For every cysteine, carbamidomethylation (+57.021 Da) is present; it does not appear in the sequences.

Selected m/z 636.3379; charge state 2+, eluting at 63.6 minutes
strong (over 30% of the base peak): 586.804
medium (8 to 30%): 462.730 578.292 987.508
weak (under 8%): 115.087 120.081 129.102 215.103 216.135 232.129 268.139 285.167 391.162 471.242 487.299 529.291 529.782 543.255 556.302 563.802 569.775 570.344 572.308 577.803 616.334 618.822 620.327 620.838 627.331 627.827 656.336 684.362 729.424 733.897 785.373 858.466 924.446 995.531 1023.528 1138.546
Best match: AGREELERVNV
Match confidence: 0.99
Elemental formula: C52H90N18O19; Calculated monoisotopic mass: 1270.6630 Da; Mass error: -1.3 ppm; Share of listed intensity explained: 36%; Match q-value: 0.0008; Protein: Cytochrome b-c1 complex subunit 8, mitochondrial (QCR8, P08525); Position in protein: 84-94; Measured neutral mass: 1270.661 Da; Stretches of unproven order: A1-G2
Fragment assignments:
- y2-NH3, 215.103
- y2, 232.129
- b3-NH3, 268.139
- b3, 285.167
- b8-NH3++, 462.730
- b8++, 471.242
- y4, 487.299
- b5, 543.255
- y9-NH3++, 563.802
- y9++, 572.308
- b10++, 577.803
- y5, 616.334
- precursor-H2O++, 627.331
- precursor-NH3++, 627.827
- b6, 656.336
- y6, 729.424
- b7, 785.373
- y7, 858.466
- b8-NH3, 924.446
- y8, 987.508
- b9-NH3, 1023.528

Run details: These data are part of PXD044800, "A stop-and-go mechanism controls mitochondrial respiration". Sample source (organism): Saccharomyces cerevisiae. Recorded for this sample: material: mitochondria. The proteins underwent trypsin digestion. Instrument: Orbitrap Exploris 480.